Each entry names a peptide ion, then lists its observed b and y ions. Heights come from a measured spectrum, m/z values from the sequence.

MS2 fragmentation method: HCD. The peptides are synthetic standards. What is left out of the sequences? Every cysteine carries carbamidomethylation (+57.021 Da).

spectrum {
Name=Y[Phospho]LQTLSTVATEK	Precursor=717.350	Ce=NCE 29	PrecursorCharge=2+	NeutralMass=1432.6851
147.113 | 6.0 y1
276.155 | 5.0 y2
357.121 | 29.0 b2
377.203 | 15.0 y3
448.240 | 26.0 y4
485.180 | 21.0 b3
539.293 | 5.0 y10 2+
547.309 | 12.0 y5
586.227 | 20.0 b4
648.356 | 17.0 y6
699.311 | 8.0 b5
735.388 | 100.0 y7
848.472 | 45.0 y8
949.520 | 88.0 y9
1077.579 | 26.0 y10
}

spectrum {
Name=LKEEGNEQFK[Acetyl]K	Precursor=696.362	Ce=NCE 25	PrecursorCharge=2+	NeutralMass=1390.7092
147.113 | 31.0 y1
242.186 | 34.0 b2
317.218 | 19.0 y2
371.229 | 18.0 b3
464.287 | 8.0 y3
538.256 | 8.0 b9 2+
592.345 | 7.0 y4
639.820 | 61.0 y10 2+
892.452 | 31.0 y7
928.437 | 6.0 b8
1021.495 | 32.0 y8
1150.537 | 100.0 y9
1245.611 | 23.0 b10
}

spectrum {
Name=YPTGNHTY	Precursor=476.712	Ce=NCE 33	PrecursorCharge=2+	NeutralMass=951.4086
182.081 | 38.0 y1
261.123 | 21.0 b2
283.129 | 30.0 y2
296.130 | 4.0 y5 2+
335.651 | 8.0 b6 2+
346.654 | 3.0 y6 2+
362.171 | 2.0 b3
386.175 | 52.0 b7 2+
395.180 | 100.0 y7 2+
420.188 | 23.0 y3
533.235 | 4.0 b5
534.231 | 5.0 y4
591.252 | 31.0 y5
670.294 | 8.0 b6
692.300 | 78.0 y6
771.342 | 19.0 b7
789.353 | 43.0 y7
}

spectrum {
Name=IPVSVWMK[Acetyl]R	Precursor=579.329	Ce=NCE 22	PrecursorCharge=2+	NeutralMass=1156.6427
175.119 | 2.0 y1
211.144 | 12.0 b2
310.213 | 10.0 b3
345.224 | 2.0 y2
397.245 | 3.0 b4
474.260 | 4.0 y7 2+
476.265 | 6.0 y3
496.313 | 8.0 b5
522.787 | 100.0 y8 2+
662.344 | 26.0 y4
682.392 | 2.0 b6
761.413 | 8.0 y5
848.445 | 27.0 y6
947.513 | 21.0 y7
983.538 | 2.0 b8
1044.566 | 8.0 y8
}

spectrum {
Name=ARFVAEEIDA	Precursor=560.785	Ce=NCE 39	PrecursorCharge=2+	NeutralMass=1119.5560
228.146 | 18.0 b2
337.685 | 3.0 b6 2+
375.214 | 16.0 b3
474.282 | 52.0 b4
545.319 | 82.0 b5
674.362 | 100.0 b6
803.405 | 43.0 b7
}

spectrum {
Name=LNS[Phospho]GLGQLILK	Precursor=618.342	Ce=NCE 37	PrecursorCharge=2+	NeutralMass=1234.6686
147.113 | 56.0 y1
228.134 | 29.0 b2
260.197 | 60.0 y2
373.281 | 28.0 y3
395.133 | 5.0 b3
452.154 | 2.0 b4
486.365 | 25.0 y4
614.424 | 7.0 y5
671.445 | 100.0 y6
750.318 | 2.0 b7
784.529 | 15.0 y7
841.551 | 23.0 y8
}

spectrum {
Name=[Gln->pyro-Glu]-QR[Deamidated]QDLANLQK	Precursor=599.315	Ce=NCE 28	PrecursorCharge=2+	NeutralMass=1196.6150
147.113 | 26.0 y1
269.124 | 35.0 b2
275.171 | 19.0 y2
388.255 | 16.0 y3
397.183 | 10.0 b3
465.256 | 9.0 y8 2+
502.298 | 54.0 y4
512.210 | 35.0 b4
573.336 | 100.0 y5
625.294 | 8.0 b5
686.420 | 32.0 y6
696.331 | 2.0 b6
801.446 | 58.0 y7
923.458 | 6.0 b8
929.505 | 30.0 y8
}

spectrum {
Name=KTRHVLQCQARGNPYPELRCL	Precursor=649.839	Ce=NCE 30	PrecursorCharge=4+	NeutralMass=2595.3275
132.102 | 3.0 y1
292.133 | 2.0 y2
311.693 | 3.0 b5 2+
368.235 | 8.0 b6 2+
394.210 | 17.0 y6 2+
432.264 | 5.0 b7 2+
448.234 | 2.0 y3
512.279 | 5.0 b8 2+
517.276 | 49.0 b13 3+
523.310 | 1.0 b4
549.627 | 18.0 b14 3+
561.318 | 12.0 y4
576.309 | 2.0 b9 2+
603.981 | 4.0 b15 3+
690.360 | 6.0 y5
723.370 | 2.0 y12 2+
735.462 | 2.0 b6
775.410 | 98.0 b13 2+
787.413 | 100.0 y6
823.418 | 5.0 y20 3+
867.414 | 7.0 y14 2+
905.468 | 9.0 b15 2+
931.443 | 6.0 y15 2+
987.985 | 2.0 y16 2+
1047.529 | 2.0 y8
}